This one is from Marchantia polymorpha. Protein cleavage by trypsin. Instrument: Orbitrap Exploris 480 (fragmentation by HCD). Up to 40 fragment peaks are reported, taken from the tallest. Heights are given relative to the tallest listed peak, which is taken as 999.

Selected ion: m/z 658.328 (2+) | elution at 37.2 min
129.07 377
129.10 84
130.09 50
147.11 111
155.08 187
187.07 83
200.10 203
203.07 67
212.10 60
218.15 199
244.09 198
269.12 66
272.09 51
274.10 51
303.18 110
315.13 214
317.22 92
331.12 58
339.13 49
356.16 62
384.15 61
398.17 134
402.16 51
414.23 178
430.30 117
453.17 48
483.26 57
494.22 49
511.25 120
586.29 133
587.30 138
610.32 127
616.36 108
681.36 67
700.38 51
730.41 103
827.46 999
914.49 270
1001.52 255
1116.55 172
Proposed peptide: AGADSSPNGELVAK 99%
Mods: none | Molecular formula: C54H90N16O22 | Matched intensity: 83% | Specificity: one end was not made by the enzyme
Peak identities: 827.46 -> y8, 129.07 -> b2, 914.49 -> y9, 1001.52 -> y10, 315.13 -> b4, 200.10 -> b3, 218.15 -> y2, 244.09 -> internal GAD, 414.23 -> y8^2, 1116.55 -> y11, 398.17 -> internal PNGE, 610.32 -> internal PNGELV, 511.25 -> internal PNGEL, 430.30 -> y4, 147.11 -> y1, 616.36 -> y6, 730.41 -> y7, 317.22 -> y3, 129.10 -> y1-H2O, 187.07 -> internal AD, 203.07 -> internal DS, 269.12 -> internal PNG, 356.16 -> internal SPNG, 384.15 -> b5-H2O, 212.10 -> internal PN, 331.12 -> internal GADS, 274.10 -> internal ADS, 402.16 -> b5, 130.09 -> y1-NH3